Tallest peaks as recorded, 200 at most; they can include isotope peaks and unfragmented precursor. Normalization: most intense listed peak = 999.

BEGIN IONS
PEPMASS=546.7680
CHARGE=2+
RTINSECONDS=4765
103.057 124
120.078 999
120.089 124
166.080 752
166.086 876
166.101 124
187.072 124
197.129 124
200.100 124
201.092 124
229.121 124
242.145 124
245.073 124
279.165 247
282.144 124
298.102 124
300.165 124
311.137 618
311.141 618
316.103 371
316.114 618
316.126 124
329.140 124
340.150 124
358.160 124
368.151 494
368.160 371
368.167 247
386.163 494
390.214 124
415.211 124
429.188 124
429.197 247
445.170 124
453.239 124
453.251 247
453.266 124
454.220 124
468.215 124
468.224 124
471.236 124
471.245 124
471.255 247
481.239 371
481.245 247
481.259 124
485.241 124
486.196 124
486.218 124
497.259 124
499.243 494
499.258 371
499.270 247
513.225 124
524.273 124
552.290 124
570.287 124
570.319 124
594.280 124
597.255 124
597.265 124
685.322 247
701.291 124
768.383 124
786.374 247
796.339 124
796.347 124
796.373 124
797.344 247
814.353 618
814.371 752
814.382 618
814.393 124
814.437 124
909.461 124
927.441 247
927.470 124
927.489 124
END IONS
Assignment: EAQGIADEIF (near certain)
Modified residues: none
Chemical formula: C48H73N11O18
Monoisotopic mass: 1091.5135 Da
Error: +7.3 ppm
Matched intensity: 42%
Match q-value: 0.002
Precursor neutral mass: 1091.521 Da
Order not fixed by the main ion series: E1-Q3
What each peak is: 120.078: Imm-F, 166.086: y1, 279.165: y2, 298.102: int ADE-H2O, 311.137: b3-H2O, 316.114: int ADE, 329.140: b3, 340.150: int DEI-H2O, 358.160: int DEI, 368.160: b4-H2O, 386.163: b4, 429.197: int IADE, 471.255: a5, 481.239: b5-H2O, 499.258: b5, 570.287: b6, 594.280: y5, 685.322: b7, 796.347: b8-H2O, 797.344: b8-NH3, 814.353: b8, 927.441: b9

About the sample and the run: Sample: Chlamydomonas reinhardtii. Enzyme: trypsin. Instrument: TripleTOF 5600.